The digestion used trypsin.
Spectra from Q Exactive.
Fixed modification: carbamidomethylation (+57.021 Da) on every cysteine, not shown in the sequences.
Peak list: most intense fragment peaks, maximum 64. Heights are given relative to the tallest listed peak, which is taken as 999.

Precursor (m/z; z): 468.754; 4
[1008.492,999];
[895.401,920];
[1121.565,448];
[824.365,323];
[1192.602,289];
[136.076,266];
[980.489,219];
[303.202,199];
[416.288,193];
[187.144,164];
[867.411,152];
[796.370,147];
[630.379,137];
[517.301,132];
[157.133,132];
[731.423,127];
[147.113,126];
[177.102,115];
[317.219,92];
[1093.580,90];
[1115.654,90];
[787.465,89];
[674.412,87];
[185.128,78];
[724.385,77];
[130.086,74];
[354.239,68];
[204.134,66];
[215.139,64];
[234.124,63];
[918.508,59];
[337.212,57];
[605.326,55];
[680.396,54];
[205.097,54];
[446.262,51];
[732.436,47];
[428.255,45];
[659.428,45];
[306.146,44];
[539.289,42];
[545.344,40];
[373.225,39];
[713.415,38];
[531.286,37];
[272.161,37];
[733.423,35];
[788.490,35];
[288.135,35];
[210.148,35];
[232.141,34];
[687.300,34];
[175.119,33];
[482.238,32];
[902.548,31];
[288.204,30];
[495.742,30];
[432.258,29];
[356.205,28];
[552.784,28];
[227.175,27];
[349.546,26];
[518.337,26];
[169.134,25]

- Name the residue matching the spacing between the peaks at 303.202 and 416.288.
  The peaks are 113.086 apart, matching leucine or isoleucine (L/I) with residue mass 113.084.

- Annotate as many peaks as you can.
  130.086: y1-NH3+, 136.076: imm(Y), 147.113: y1+, 157.133: int. AL-CO, 185.128: int. AL, 187.144: int. TL-CO, 215.139: int. TL, 227.175: int. LL, 272.161: int. TLG, 303.202: y3+, 416.288: y4+, 495.742: b9-H2O++, 552.784: b10-NH3++, 680.396: y6+, 687.300: b6+, 733.423: y7-H2O+, 796.370: a7+, 824.365: b7+, 867.411: a8+, 895.401: b8+, 980.489: a9+, 1008.492: b9+, 1093.580: a10+, 1121.565: b10+, 1192.602: b11+

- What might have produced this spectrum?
  DGQTREHALLAYTLGVK (0.99)

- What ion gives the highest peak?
  The m/z 1008.492 peak is b9+, meaning the first 9 residues (DGQTREHAL), charge 1+.